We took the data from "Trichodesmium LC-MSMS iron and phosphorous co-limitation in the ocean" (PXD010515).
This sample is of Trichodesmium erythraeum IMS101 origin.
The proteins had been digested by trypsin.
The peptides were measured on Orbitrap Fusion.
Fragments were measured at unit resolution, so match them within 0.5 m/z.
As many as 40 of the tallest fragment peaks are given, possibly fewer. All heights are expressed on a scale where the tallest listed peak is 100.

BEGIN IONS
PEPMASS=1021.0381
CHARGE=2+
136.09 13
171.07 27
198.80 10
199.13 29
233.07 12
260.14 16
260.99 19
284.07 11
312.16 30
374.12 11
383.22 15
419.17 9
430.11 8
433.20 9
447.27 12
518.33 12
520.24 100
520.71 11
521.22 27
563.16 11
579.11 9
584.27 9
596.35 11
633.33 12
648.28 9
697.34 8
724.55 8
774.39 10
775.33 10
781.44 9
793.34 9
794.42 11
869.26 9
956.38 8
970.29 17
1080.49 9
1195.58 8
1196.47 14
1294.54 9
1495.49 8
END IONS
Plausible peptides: {"VVLAYSGGVDTSVC(+57.02)IPYLK": "almost certain"}
Modifications: carbamidomethylation on C14 | Elemental formula: C93H149N21O28S | Share of listed intensity explained: 53% | Bonds covered: 9 of 18 | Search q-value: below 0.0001 | Protein: Argininosuccinate synthase (argG, Q117P0) | Species: Trichodesmium erythraeum | Precursor neutral mass: 2040.062 Da
Labelled peaks:
ion	m/z
immonium Y	136.09
a2+	171.07
b2+	199.13
y2+	260.14
a3+	284.07
b3+	312.16
b4+	383.22
a5+	518.33
y4+	520.24
b6+ or y5+	633.33
y11++	648.28
y6+	793.34
y9+	1080.49
y10+	1195.58
y11+	1294.54